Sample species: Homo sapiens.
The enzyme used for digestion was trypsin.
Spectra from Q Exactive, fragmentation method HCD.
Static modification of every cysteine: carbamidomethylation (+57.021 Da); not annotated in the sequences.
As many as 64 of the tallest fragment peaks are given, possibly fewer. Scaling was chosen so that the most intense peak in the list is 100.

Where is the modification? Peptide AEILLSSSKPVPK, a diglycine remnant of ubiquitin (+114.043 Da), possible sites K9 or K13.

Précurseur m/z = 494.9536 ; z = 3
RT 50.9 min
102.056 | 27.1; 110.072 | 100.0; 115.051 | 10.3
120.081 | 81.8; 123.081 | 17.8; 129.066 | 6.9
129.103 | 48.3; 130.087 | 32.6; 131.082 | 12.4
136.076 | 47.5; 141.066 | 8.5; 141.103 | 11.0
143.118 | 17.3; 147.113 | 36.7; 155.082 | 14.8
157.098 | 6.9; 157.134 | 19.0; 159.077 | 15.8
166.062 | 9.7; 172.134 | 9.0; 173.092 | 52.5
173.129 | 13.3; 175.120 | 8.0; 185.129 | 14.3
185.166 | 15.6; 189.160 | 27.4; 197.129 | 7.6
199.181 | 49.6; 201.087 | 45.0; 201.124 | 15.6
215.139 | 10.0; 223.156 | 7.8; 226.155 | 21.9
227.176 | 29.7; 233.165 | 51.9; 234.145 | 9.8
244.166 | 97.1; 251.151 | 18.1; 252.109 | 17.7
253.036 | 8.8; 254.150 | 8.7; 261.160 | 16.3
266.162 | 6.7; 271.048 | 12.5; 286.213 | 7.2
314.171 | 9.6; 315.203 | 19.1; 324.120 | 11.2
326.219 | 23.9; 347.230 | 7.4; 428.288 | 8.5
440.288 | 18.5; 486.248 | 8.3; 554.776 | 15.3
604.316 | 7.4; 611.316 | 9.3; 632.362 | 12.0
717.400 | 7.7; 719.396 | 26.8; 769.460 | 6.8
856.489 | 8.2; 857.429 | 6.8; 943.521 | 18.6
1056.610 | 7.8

Modified at K9: AEILLSSSK[GG]PVPK. With the modification on K9 there is a fit to y1 at 147.113, y2 at 244.166 and y4 at 440.288; with it on K13 there is not.

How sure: probable
Fragment annotation: 102.056 Imm-E; 129.103 y1-H2O; 130.087 y1-NH3; 147.113 y1; 173.092 a2; 201.087 b2; 226.155 y2-H2O; 244.166 y2; 314.171 b3; 440.288 y4; 769.460 y6; 856.489 y7; 943.521 y8; 1056.610 y9